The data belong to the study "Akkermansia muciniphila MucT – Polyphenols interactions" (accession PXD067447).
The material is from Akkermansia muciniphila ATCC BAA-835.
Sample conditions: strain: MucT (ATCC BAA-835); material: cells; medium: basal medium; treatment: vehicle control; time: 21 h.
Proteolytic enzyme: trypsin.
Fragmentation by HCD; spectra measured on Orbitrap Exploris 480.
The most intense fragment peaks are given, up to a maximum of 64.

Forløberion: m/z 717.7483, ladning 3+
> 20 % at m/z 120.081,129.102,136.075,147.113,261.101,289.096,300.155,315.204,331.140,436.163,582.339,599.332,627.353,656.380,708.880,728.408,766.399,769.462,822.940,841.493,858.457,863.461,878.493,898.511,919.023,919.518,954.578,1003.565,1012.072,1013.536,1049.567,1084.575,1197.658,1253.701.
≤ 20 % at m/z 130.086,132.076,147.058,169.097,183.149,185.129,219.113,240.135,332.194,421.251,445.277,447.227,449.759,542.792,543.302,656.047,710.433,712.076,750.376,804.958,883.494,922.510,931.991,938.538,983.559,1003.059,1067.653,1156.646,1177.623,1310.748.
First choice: KGPIFANLILADEINRAPAK (99%)
Molecular formula: C98H163N27O27
Theoretical neutral mass: 2150.2212 Da
Precursor error: +0.9 ppm
Matched intensity: 62%
Taxon: Akkermansia muciniphila
Residues the ladder does not order: P3-I4, A6-N7, N15-R16, P18-A19
Fragment ions:
* 147.113 = y1
* 315.204 = y3
* 656.380 = y6
* 769.462 = y7
* 898.511 = y8
* 449.759 = y8++
* 1013.536 = y9
* 1084.575 = y10
* 542.792 = y10++
* 1197.658 = y11
* 599.332 = y11++
* 1310.748 = y12
* 804.958 = y15++
* 878.493 = y16++
* 983.559 = y18++
* 656.047 = y18+++
* 1012.072 = y19++
* 728.408 = b7
* 841.493 = b8
* 421.251 = b8++
* 954.578 = b9
* 1067.653 = b10
* 883.494 = b16++
* 919.023 = b17++
* 1003.059 = b19++
* 129.102 = y1-H2O
* 130.086 = y1-NH3
* 1003.565 = y19-NH3++
* 169.097 = b2-NH3
* 712.076 = precursor-NH3+++
* 185.129 = LA internal
* 219.113 = FA internal
* 240.135 = APA internal
* 300.155 = LAD internal
* 332.194 = IFA internal
* 120.081 = immonium F
* 919.518 = b17++ isotope